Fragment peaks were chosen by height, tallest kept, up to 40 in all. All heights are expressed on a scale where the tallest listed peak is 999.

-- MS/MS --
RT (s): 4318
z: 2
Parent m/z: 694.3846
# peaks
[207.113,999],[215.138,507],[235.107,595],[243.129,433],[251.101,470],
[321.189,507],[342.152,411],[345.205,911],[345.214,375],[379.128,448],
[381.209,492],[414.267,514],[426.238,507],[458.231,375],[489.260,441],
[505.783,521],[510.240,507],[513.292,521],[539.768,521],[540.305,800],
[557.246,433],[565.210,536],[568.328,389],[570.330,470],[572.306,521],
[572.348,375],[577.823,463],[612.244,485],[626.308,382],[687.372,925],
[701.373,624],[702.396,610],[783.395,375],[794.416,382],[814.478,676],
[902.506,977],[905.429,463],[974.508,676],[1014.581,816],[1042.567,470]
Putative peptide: LEMLSLEGGLPTK
Conf.: 0.90
Monoisotopic mass: 1386.7429 Da; Precursor error: +8.5 ppm; Intensity explained: 20%; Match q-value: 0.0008; Organism: Flavobacterium johnsoniae; Precursor neutral mass: 1386.755 Da; Order not fixed by the main ion series: L1-M3, L4-S5, G8-L10, P11-K13
Identified fragments: a2 (215.14) | y3 (345.21) | y6 (572.35) | b6 (687.37) | y7 (701.37) | y8 (814.48) | y10 (1014.58)

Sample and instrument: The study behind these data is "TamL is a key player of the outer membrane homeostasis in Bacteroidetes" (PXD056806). organism=Flavobacterium johnsoniae. Recorded for this sample: medium: CYE medium. The proteins underwent trypsin digestion. Mass spectrometer used: timsTOF Pro.